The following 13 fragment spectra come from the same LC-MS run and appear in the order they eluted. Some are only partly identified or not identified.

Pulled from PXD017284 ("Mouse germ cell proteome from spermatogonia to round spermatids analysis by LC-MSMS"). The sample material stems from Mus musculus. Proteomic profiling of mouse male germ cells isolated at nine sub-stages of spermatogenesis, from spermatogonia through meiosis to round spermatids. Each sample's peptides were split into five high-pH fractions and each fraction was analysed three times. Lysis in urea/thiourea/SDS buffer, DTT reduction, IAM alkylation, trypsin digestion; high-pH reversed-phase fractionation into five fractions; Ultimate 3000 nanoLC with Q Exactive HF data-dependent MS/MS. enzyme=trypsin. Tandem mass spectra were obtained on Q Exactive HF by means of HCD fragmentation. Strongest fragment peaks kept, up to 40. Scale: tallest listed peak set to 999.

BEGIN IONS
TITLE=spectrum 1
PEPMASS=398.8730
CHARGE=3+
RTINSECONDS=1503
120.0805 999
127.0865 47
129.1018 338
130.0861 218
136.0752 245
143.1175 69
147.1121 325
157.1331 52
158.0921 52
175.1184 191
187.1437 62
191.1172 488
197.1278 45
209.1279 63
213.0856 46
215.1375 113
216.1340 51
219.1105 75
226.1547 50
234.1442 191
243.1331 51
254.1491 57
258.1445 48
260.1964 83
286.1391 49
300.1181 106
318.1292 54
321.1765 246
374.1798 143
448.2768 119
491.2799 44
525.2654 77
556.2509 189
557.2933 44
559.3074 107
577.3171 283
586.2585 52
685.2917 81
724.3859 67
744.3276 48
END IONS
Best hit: ESSPFRGLSSK, 0.90
Mods: none
Share of listed intensity explained: 44%
Cleavages seen: 4 of 10
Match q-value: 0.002
Residues the ladder does not order: E1-R6, G7-L8
Identified fragments: 147.1121 y(1), 234.1442 y(2), 321.1765 y(3), 491.2799 y(5), 129.1018 y(1)-H2O, 130.0861 y(1)-NH3, 216.1340 y(2)-H2O, 744.3276 b(7)-NH3, 258.1445 int(GLS), 120.0805 Imm-F

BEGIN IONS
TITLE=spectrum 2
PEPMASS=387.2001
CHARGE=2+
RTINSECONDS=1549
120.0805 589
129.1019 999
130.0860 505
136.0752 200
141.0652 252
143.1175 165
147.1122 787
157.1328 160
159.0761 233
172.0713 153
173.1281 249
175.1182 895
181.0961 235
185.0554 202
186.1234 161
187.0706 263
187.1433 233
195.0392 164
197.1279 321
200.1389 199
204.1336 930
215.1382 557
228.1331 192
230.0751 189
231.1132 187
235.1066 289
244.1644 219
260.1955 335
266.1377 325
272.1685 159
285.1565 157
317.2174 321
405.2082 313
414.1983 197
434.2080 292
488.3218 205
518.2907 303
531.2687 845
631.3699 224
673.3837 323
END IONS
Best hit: ADALMPR, 0.45
Identified fragments: 175.1182 y(1), 272.1685 y(2), 187.0706 b(2), 159.0761 a(2)

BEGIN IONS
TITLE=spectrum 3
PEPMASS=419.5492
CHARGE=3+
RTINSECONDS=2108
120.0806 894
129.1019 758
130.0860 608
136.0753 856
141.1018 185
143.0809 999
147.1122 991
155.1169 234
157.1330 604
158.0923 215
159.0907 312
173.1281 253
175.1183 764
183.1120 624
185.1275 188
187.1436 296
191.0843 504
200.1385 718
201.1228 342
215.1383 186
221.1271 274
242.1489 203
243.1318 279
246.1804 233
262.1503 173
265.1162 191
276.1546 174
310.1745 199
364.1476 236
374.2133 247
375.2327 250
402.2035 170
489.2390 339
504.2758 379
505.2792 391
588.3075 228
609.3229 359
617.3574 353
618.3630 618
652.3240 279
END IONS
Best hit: GAIQPAMVDQAR, 0.90
Mods: none
Share of listed intensity explained: 12%
Cleavages seen: 5 of 11
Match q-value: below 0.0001
Residues the ladder does not order: G1-I3, Q4-M7, Q10-A11
Identified fragments: 175.1183 y(1), 374.2133 y(3), 489.2390 y(4), 588.3075 y(5), 242.1489 b(3), 158.0923 y(1)-NH3

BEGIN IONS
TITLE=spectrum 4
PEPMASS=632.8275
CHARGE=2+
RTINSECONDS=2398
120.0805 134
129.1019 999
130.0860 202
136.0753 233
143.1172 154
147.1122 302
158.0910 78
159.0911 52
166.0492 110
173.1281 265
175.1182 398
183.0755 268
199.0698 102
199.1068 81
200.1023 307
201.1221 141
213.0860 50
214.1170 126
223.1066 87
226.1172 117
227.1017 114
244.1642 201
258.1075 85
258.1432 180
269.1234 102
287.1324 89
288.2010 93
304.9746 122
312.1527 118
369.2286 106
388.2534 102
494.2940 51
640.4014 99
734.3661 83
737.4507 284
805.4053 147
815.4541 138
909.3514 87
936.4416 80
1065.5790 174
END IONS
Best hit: AQSYAQEVLQK, 0.99
Mods: none
Share of listed intensity explained: 44%
Cleavages seen: 5 of 10
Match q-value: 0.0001
Residues the ladder does not order: A1-Q2, A5-V8, L9-Q10
Identified fragments: 147.1122 y(1), 388.2534 y(3), 815.4541 y(7), 200.1023 b(2), 287.1324 b(3), 129.1019 y(1)-H2O, 130.0860 y(1)-NH3, 258.1432 y(2)-NH3, 183.0755 b(2)-NH3, 269.1234 b(3)-H2O, 136.0753 Imm-Y

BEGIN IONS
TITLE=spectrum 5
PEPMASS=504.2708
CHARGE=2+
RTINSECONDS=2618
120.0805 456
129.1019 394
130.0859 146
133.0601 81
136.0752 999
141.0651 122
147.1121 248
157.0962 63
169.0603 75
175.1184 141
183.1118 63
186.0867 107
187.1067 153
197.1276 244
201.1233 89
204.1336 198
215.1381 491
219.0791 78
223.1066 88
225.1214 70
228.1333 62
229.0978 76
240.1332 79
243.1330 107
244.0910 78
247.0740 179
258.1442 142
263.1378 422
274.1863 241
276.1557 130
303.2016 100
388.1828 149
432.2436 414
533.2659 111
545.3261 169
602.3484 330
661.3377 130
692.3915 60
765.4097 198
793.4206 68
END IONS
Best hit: ELYGIGVEK, 0.99
Mods: none
Share of listed intensity explained: 54%
Cleavages seen: 6 of 8
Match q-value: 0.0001
Residues the ladder does not order: E1-L2, G6-V7
Identified fragments: 147.1121 y(1), 276.1557 y(2), 432.2436 y(4), 545.3261 y(5), 602.3484 y(6), 765.4097 y(7), 243.1330 b(2), 129.1019 y(1)-H2O, 130.0859 y(1)-NH3, 258.1442 y(2)-H2O, 225.1214 b(2)-H2O, 388.1828 b(3)-H2O, 215.1381 a(2), 157.0962 int(GV), 228.1333 int(GIG), 136.0752 Imm-Y

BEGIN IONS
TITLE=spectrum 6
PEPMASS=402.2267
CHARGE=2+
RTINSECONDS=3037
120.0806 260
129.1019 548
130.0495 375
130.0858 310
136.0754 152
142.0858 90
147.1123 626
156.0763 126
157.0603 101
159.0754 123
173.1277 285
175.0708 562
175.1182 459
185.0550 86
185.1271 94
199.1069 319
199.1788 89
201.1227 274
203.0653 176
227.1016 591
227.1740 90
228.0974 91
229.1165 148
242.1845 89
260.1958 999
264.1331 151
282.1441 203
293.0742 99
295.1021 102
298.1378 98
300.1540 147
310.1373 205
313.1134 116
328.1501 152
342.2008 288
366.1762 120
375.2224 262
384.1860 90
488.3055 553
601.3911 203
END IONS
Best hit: DSLIDLK, 0.50 / DSILDIK, 0.50
Identified fragments for the first candidate: 147.1123 y(1), 260.1958 y(2), 375.2224 y(3), 488.3055 y(4), 601.3911 y(5), 203.0653 b(2), 129.1019 y(1)-H2O, 130.0858 y(1)-NH3, 242.1845 y(2)-H2O, 185.0550 b(2)-H2O, 298.1378 b(3)-H2O, 175.0708 a(2), 342.2008 int(LID)

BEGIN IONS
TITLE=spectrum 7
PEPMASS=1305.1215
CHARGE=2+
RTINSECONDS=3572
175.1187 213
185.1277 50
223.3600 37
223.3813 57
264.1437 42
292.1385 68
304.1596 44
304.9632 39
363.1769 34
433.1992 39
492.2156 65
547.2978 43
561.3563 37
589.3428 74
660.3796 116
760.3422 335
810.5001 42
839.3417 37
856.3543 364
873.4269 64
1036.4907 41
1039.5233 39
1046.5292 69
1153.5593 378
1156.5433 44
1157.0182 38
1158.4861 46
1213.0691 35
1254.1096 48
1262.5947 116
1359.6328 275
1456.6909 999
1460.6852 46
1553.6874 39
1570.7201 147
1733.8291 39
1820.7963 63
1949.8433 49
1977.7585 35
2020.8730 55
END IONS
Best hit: LALPGHAESYNPPPEYLPTEEER, 0.99
Mods: none
Share of listed intensity explained: 75%
Cleavages seen: 14 of 22
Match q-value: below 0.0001
Residues the ladder does not order: L1-A2, P4-H6, E8-Y10, P14-E15, P18-E20
Identified fragments: 175.1187 y(1), 304.1596 y(2), 433.1992 y(3), 760.3422 y(6), 873.4269 y(7), 1036.4907 y(8), 1262.5947 y(10), 1359.6328 y(11), 1456.6909 y(12), 1570.7201 y(13), 1949.8433 y(16), 2020.8730 y(17), 1156.5433 y(20)(2+), 1213.0691 y(21)(2+), 185.1277 b(2), 589.3428 b(6), 660.3796 b(7), 1039.5233 b(10), 1153.5593 b(11), 1553.6874 y(13)-NH3, 292.1385 int(PGH), 363.1769 int(PGHA), 492.2156 int(PGHAE)

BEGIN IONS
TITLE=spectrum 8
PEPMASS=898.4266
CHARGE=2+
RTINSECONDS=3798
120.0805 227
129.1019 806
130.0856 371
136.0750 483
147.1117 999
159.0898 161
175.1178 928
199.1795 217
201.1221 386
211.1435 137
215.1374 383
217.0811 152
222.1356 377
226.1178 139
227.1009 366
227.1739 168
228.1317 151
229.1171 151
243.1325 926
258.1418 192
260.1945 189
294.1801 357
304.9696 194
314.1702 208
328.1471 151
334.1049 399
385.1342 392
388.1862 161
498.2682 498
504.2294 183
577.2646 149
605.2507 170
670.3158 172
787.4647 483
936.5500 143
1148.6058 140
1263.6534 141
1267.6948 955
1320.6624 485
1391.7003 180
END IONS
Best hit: MSDAAGDFVDIREEIK, 0.90
Mods: none
Share of listed intensity explained: 33%
Cleavages seen: 8 of 15
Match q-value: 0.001
Residues the ladder does not order: M1-D3, F8-D10, I11-E14
Identified fragments: 147.1117 y(1), 260.1945 y(2), 787.4647 y(6), 1148.6058 y(9), 1263.6534 y(10), 1320.6624 y(11), 1391.7003 y(12), 334.1049 b(3), 129.1019 y(1)-H2O, 130.0856 y(1)-NH3, 120.0805 Imm-F

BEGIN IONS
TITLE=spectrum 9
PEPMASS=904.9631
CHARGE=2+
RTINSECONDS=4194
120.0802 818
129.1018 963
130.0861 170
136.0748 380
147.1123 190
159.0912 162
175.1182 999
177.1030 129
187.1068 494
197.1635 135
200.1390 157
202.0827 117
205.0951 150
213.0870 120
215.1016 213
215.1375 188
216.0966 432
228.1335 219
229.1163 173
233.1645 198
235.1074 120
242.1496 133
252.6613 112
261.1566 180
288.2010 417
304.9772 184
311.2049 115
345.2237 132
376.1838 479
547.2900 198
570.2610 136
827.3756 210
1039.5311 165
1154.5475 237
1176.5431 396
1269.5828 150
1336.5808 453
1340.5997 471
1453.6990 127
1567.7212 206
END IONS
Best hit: KINLADDVLAWEHER, 0.99
Mods: none
Share of listed intensity explained: 26%
Cleavages seen: 9 of 14
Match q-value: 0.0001
Residues the ladder does not order: K1-I2, V8-L9, A10-W11, E12-E14
Identified fragments: 175.1182 y(1), 570.2610 y(4), 827.3756 y(6), 1039.5311 y(8), 1154.5475 y(9), 1269.5828 y(10), 1340.5997 y(11), 1453.6990 y(12), 1567.7212 y(13), 159.0912 Imm-W

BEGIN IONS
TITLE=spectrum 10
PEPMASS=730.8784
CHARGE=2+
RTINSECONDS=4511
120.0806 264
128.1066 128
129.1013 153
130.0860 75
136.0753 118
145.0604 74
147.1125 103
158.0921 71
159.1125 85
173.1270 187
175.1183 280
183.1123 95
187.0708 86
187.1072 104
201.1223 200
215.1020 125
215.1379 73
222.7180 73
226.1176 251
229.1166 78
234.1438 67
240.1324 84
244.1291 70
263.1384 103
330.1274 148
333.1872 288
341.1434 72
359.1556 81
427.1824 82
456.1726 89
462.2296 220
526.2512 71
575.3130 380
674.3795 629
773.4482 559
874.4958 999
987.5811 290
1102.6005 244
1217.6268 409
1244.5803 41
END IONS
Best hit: GSVDDLTVVLESAR, 0.99
Mods: none
Share of listed intensity explained: 81%
Cleavages seen: 11 of 13
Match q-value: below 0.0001
Residues the ladder does not order: G1-S2, S12-A13
Identified fragments: 175.1183 y(1), 333.1872 y(3), 462.2296 y(4), 575.3130 y(5), 674.3795 y(6), 773.4482 y(7), 874.4958 y(8), 987.5811 y(9), 1102.6005 y(10), 1217.6268 y(11), 145.0604 b(2), 244.1291 b(3), 359.1556 b(4), 158.0921 y(1)-NH3, 226.1176 b(3)-H2O, 341.1434 b(4)-H2O, 456.1726 b(5)-H2O, 159.1125 int(SV-CO), 173.1270 int(TV-CO), 183.1123 int(TV-H2O), 187.1072 int(SV), 201.1223 int(TV), 215.1020 int(VD), 215.1379 int(LT), 229.1166 int(DL), 330.1274 int(VDD)

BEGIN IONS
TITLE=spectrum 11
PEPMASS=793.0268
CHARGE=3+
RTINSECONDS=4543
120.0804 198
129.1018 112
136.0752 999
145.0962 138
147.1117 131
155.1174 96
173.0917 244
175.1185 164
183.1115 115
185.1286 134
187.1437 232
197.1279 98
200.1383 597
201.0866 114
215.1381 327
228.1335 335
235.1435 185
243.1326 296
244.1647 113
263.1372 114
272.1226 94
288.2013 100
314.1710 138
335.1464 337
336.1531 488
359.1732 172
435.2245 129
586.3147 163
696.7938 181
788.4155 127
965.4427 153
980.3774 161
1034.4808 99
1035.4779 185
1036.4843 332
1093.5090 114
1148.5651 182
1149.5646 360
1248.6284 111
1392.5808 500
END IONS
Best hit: NLMAEALEIPVTDHTYEDC[Carbamidomethyl]R, 0.90
Mods: carbamidomethylation on C19
Share of listed intensity explained: 55%
Cleavages seen: 6 of 19
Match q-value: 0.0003
Residues the ladder does not order: N1-L2, A4-I9, P10-D13, H14-D18
Identified fragments: 175.1185 y(1), 335.1464 y(2), 980.3774 y(7), 1392.5808 y(11), 696.7938 y(11)(2+), 228.1335 b(2), 359.1732 b(3), 200.1383 a(2), 173.0917 int(AE-CO), 185.1286 int(AL), 197.1279 int(PV), 201.0866 int(AE), 215.1381 int(LE-CO), 243.1326 int(LE), 272.1226 int(AEA), 314.1710 int(EAL), 136.0752 Imm-Y

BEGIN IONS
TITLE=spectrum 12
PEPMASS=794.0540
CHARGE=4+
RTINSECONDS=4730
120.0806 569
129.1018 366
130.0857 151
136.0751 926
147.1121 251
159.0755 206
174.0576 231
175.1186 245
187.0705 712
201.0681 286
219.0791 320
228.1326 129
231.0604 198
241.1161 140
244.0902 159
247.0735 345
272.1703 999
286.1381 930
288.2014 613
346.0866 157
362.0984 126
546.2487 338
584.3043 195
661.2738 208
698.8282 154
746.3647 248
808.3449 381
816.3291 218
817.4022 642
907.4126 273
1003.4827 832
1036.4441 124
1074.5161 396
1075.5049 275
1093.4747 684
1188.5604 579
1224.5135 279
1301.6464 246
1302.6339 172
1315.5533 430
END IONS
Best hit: MDDDEEMKNQC[Carbamidomethyl]FGGEYMGEVFDHMMK, 0.90
Mods: carbamidomethylation on C11
Share of listed intensity explained: 45%
Cleavages seen: 10 of 25
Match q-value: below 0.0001
Residues the ladder does not order: M1-D2, D4-Y16, H23-M25
Identified fragments: 147.1121 y(1), 546.2487 y(4), 661.2738 y(5), 808.3449 y(6), 907.4126 y(7), 1036.4441 y(8), 1093.4747 y(9), 1224.5135 y(10), 247.0735 b(2), 362.0984 b(3), 129.1018 y(1)-H2O, 130.0857 y(1)-NH3, 219.0791 a(2), 244.0902 int(GGE), 286.1381 int(GEV), 346.0866 int(DDD), 120.0806 Imm-F, 136.0751 Imm-Y

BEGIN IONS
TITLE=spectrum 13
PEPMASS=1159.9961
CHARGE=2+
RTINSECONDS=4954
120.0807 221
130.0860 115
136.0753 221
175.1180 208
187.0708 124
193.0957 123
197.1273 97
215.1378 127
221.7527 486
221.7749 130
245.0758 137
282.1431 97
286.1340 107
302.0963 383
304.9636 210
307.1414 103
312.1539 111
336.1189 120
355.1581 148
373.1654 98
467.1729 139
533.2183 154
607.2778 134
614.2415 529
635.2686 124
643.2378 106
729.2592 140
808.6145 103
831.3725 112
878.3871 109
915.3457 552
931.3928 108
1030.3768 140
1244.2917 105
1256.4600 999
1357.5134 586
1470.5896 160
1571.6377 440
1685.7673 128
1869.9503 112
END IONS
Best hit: GYDEGLLTLTPEDWDFC[Carbamidomethyl]C[Carbamidomethyl]K, 0.99
Mods: carbamidomethylation on C17 and carbamidomethylation on C18
Share of listed intensity explained: 69%
Cleavages seen: 12 of 18
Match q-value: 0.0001
Residues the ladder does not order: G1-D3, E4-L6, P11-E12, C18-K19
Identified fragments: 307.1414 y(2), 467.1729 y(3), 614.2415 y(4), 729.2592 y(5), 915.3457 y(6), 1030.3768 y(7), 1256.4600 y(9), 1357.5134 y(10), 1470.5896 y(11), 1571.6377 y(12), 336.1189 b(3), 635.2686 b(6), 130.0860 y(1)-NH3, 831.3725 b(8)-H2O, 193.0957 a(2), 187.0708 int(EG), 197.1273 int(LT-H2O), 215.1378 int(LT), 245.0758 int(DE), 302.0963 int(DEG), 643.2378 int(PEDWD), 120.0807 Imm-F, 136.0753 Imm-Y